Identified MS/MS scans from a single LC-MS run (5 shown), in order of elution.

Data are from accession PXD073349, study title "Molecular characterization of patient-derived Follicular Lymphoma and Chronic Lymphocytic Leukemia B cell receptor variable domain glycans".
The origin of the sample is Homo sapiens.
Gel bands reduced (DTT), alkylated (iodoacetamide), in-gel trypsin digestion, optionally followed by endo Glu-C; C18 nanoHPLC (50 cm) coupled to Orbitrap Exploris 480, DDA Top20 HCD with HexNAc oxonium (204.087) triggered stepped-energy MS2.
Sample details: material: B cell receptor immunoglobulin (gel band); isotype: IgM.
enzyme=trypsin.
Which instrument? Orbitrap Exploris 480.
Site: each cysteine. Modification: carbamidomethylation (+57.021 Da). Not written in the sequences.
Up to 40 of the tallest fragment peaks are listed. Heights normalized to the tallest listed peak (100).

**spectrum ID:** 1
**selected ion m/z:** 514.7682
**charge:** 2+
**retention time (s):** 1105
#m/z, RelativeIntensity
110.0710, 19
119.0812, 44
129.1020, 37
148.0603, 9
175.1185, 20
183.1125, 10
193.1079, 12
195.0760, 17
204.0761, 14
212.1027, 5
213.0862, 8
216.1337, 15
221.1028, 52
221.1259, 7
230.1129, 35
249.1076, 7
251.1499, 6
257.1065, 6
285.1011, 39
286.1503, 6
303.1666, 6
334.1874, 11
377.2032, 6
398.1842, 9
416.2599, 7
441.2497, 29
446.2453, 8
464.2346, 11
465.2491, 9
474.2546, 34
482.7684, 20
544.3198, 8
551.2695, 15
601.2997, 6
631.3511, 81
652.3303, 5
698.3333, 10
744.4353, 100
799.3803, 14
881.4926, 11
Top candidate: M(ox)HLSQIQR
P(correct): 99%
Close rivals: none in contention
Elemental formula: C42H73N15O13S; Cleavages seen: 6 of 7; Source protein: Eukaryotic translation initiation factor 3 subunit A (EIF3A, Q14152); Residues: 203-210
Identified fragments: {"110.07": "H immonium", "175.12": "y1+", "221.10": "b2-CH4SO+", "251.15": "internal-HL", "257.11": "a2+", "285.10": "b2+", "286.15": "y2-NH3+", "334.19": "b3-CH4SO+", "398.18": "b3+", "416.26": "y3+", "441.25": "y7++", "482.77": "prec-CH4SO++", "544.32": "y4+", "631.35": "y5+", "744.44": "y6+", "881.49": "y7+"}

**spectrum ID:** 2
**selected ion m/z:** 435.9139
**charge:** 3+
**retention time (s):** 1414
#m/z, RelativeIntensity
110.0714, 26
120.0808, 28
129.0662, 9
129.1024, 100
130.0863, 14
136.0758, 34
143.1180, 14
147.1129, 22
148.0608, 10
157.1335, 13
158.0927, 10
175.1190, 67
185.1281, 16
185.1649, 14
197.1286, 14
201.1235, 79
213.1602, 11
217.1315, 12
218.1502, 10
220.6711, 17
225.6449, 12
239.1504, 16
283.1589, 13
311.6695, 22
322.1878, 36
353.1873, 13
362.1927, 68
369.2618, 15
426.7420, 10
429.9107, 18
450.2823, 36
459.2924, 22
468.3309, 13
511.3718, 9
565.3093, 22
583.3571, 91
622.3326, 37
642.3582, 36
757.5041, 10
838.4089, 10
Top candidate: VRLVDTGDKFR
P(correct): 99%
Close rivals: none in contention
Elemental formula: C57H96N18O17; Cleavages seen: 8 of 10; Source protein: Spectrin beta chain, non-erythrocytic 1 (SPTBN1, Q01082); Residues: 1905-1915
Identified fragments: {"120.08": "b2-NH3++", "158.09": "y1-NH3+", "175.12": "y1+", "185.16": "internal-LV-CO", "213.16": "internal-LV", "217.13": "y3-NH3++", "225.64": "y3++", "239.15": "b2-NH3+", "283.16": "y4++", "311.67": "y5++", "322.19": "y2+", "353.19": "y6-H2O++", "362.19": "y6++", "369.26": "b3+", "429.91": "prec-H2O+++", "450.28": "y3+", "468.33": "b4+", "565.31": "y4+", "583.36": "b5+", "622.33": "y5+", "838.41": "y7+"}

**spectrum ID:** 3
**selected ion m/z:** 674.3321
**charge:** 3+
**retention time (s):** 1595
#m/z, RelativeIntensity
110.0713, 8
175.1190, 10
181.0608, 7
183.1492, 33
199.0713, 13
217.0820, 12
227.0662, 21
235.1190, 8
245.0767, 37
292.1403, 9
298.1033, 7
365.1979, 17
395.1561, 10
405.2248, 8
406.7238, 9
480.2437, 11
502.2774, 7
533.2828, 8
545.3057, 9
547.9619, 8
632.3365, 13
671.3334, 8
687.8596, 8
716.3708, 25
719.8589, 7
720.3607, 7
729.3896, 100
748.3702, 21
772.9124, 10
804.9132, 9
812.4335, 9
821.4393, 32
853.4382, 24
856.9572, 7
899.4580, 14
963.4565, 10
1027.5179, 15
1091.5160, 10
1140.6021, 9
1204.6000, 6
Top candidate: EDAPIGPHLQSM(ox)PSEQIR
P(correct): 99%
Close rivals: none in contention
Elemental formula: C85H137N25O30S; Cleavages seen: 13 of 17; Source protein: Eukaryotic translation initiation factor 3 subunit A (EIF3A, Q14152); Residues: 503-520
Identified fragments: {"110.07": "H immonium", "175.12": "y1+", "217.08": "a2+", "227.07": "b2-H2O+", "235.12": "internal-PH", "245.08": "b2+", "292.14": "internal-GPH", "298.10": "b3-H2O+", "365.20": "y6++", "395.16": "b4-H2O+", "405.22": "internal-IGPH", "502.28": "internal-PIGPH", "545.31": "y4+", "632.34": "y5+", "671.33": "y11++", "687.86": "y12-CH4SO++", "716.37": "y13-CH4SO++", "719.86": "y12++", "720.36": "y12++ M+1", "729.39": "y6+", "748.37": "y13++", "772.91": "y14-CH4SO++", "804.91": "y14++", "821.44": "y15-CH4SO++", "853.44": "y15++", "899.46": "y8-CH4SO+", "963.46": "y8+", "1027.52": "y9-CH4SO+", "1091.52": "y9+", "1140.60": "y10-CH4SO+", "1204.60": "y10+"}

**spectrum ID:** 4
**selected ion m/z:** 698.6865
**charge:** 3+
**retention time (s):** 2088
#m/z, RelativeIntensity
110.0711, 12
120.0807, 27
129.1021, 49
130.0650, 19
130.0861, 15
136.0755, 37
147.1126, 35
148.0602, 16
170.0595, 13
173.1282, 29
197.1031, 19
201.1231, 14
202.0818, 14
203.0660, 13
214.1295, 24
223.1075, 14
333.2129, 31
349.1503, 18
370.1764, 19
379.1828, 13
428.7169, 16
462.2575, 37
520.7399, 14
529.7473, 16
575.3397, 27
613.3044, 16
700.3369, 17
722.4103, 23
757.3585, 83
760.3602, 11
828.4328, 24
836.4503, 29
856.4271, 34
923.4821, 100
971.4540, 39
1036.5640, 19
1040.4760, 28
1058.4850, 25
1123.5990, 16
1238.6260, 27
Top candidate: GRPGSGTSGVDSLSNFIESVK
P(correct): 99%
Close rivals: none in contention
Elemental formula: C88H144N26O33; Cleavages seen: 14 of 20; Source protein: RNA-binding protein 12B (RBM12B, Q8IXT5); Residues: 94-114
Identified fragments: {"120.08": "F immonium", "129.10": "y1-H2O+", "130.09": "y1-NH3+", "147.11": "y1+", "173.13": "internal-SL-CO", "197.10": "b2-NH3+", "201.12": "internal-SL", "202.08": "internal-SN", "203.07": "internal-DS", "214.13": "b2+", "333.21": "y3+", "349.15": "internal-SNF", "370.18": "b9-H2O++", "379.18": "b9++", "428.72": "b10++", "462.26": "y4+", "520.74": "b12-H2O++", "529.75": "b12++", "575.34": "y5+", "613.30": "b7+", "700.34": "b8+", "722.41": "y6+", "757.36": "b9+", "760.36": "b16++", "828.43": "a10+", "836.45": "y7+", "856.43": "b10+", "923.48": "y8+", "971.45": "b11+", "1036.56": "y9+", "1040.48": "b12-H2O+", "1058.49": "b12+", "1123.60": "y10+", "1238.63": "y11+"}

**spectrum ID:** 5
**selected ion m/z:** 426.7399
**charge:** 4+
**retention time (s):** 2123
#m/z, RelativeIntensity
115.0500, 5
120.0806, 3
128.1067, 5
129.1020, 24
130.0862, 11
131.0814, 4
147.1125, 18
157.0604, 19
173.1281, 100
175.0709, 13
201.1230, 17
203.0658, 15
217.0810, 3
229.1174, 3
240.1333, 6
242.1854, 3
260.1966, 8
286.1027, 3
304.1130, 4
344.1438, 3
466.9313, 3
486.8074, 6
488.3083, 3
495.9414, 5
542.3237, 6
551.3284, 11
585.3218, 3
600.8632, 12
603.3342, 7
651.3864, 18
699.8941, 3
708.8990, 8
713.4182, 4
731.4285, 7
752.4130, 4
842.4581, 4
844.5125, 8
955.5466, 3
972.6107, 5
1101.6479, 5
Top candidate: SLSDTVEKLKDEVLK
P(correct): 99%
Close rivals: none in contention
Elemental formula: C74H130N18O27; Cleavages seen: 12 of 14; Source protein: Dynactin subunit 1 (DCTN1, Q14203); Residues: 1194-1208
Identified fragments: {"129.10": "y1-H2O+", "130.09": "y1-NH3+", "147.11": "y1+", "173.13": "a2+", "175.07": "internal-SD-CO", "201.12": "b2+", "203.07": "internal-SD", "217.08": "internal-DT", "229.12": "internal-VE", "242.19": "y2-H2O+", "260.20": "y2+", "286.10": "internal-SDT-H2O", "304.11": "internal-SDT", "344.14": "internal-DEV", "486.81": "y8++", "488.31": "y4+", "542.32": "y9-H2O++", "551.33": "y9++", "585.32": "y5-H2O+", "600.86": "y10++", "603.33": "y5+", "651.39": "y11++", "699.89": "y12-H2O++", "708.90": "y12++", "713.42": "y6-H2O+", "731.43": "y6+", "752.41": "y13++", "844.51": "y7+", "972.61": "y8+", "1101.65": "y9+"}